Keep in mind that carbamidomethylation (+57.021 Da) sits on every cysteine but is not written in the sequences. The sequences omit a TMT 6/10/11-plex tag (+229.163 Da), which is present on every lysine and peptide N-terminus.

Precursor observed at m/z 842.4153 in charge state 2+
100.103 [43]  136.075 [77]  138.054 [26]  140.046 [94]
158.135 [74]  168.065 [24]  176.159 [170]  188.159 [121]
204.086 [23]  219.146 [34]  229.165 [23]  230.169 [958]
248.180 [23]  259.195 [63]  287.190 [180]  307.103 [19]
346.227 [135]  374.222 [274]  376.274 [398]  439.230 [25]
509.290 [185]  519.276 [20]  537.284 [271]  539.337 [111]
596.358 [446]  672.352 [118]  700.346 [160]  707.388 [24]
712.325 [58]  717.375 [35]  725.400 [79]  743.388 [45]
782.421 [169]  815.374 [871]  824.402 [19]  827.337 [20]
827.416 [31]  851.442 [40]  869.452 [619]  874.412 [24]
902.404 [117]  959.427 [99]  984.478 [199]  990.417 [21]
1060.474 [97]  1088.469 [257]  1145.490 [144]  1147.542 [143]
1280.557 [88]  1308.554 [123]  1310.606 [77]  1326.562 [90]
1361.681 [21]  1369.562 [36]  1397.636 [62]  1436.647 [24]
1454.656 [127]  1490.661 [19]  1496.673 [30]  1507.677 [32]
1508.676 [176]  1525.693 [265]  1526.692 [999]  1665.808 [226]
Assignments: y1 +K = 376.27; y2 +Y = 539.34; y3 +G = 596.36; y4 +E = 725.40; y5 +G = 782.42; y6 +S = 869.45; y7 +D = 984.48; y8 +Y = 1147.54; y9 +Y = 1310.61; y10 +S = 1397.64; b1 +G = 287.19; b2 +S = 374.22; b3 +Y = 537.28; b4 +Y = 700.35; b5 +D = 815.37; b6 +S = 902.40; b7 +G = 959.43; b8 +E = 1088.47; b9 +G = 1145.49; b10 +Y = 1308.55; y4-H2O = 707.39; y6-H2O = 851.44; b3-H2O = 519.28; a1 = 259.20; a2 = 346.23; a3 = 509.29; a4 = 672.35; a6 = 874.41; a8 = 1060.47; a10 = 1280.56; imm Y = 136.08; tag ion = 230.17
Candidate peptides:
  GSYYDSGEGYK - high, 99%
Mods: only the fixed ones; Precursor error: -2.0 ppm; Explained intensity: 69%; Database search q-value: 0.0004; Taxon: Nematostella vectensis; Stretches of unproven order: none

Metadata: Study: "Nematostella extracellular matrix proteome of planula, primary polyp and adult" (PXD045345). Sample organism: Nematostella vectensis. Conditions of this sample: material: decellularized mesoglea (extracellular matrix). Protease: trypsin. The instrument in this experiment was Q Exactive.